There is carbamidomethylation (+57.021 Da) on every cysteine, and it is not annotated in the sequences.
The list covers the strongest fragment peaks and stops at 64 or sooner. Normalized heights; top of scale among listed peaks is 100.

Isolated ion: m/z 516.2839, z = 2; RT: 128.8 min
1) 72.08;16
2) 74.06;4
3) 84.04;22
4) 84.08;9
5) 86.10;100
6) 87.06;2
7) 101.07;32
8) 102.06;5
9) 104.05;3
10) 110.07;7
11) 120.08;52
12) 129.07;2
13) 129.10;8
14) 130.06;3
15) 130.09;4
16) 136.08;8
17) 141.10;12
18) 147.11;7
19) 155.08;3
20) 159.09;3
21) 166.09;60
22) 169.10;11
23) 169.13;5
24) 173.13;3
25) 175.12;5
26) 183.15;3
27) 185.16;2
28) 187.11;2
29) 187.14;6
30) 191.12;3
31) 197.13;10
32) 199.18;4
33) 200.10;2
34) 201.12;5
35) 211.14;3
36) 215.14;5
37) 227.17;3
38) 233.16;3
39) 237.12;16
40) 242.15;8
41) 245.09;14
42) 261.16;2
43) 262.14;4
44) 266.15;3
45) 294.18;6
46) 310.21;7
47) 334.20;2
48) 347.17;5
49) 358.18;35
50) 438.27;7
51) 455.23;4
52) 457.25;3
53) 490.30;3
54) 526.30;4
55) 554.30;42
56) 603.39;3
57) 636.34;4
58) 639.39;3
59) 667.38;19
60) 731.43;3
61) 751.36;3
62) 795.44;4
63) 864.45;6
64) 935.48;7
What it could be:
- M[+15.9949]PIPVIQAF: 99%
PTMs: oxidation on M1 | Chemical formula: C49H78N10O12S | Calculated monoisotopic mass: 1030.5521 Da | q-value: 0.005 | From protein: Fumarate hydratase, mitochondrial (Fh, P97807) | Protein positions: 85-93 | Specificity: one end was not made by the enzyme | Order taken from the database: M1-P2
Peak identities: 86.10: L/I immonium, 166.09: y1, 120.08: F immonium, 554.30: b5, 358.18: b3, 101.07: Q immonium, 84.04: Q-NH3 immonium, 667.38: b6, 72.08: V immonium, 237.12: y2, 245.09: b2, 197.13: internal-PV, 242.15: internal-IQ, 438.27: internal-PVIQ, 310.21: internal-IPV, 294.18: b3-CH4SO, 347.17: y3-H2O, 169.13: internal-PV-CO, 526.30: a5, 455.23: b4, 795.44: b7, 211.14: internal-PI, 639.39: a6, 183.15: internal-PI-CO, 104.05: M immonium, 490.30: b5-CH4SO, 603.39: b6-CH4SO, 200.10: internal-QA

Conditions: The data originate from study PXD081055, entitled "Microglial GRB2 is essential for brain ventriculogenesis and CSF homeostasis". Taxon: Mus musculus. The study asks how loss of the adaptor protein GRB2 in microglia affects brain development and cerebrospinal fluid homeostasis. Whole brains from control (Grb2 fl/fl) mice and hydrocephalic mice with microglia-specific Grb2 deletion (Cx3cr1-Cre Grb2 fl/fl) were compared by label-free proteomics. Sample conditions: material: whole brain; genotype: wild type (Grb2 fl/fl control). Protein digestion was performed with trypsin. Recorded with HCD fragmentation (instrument: Q Exactive Plus).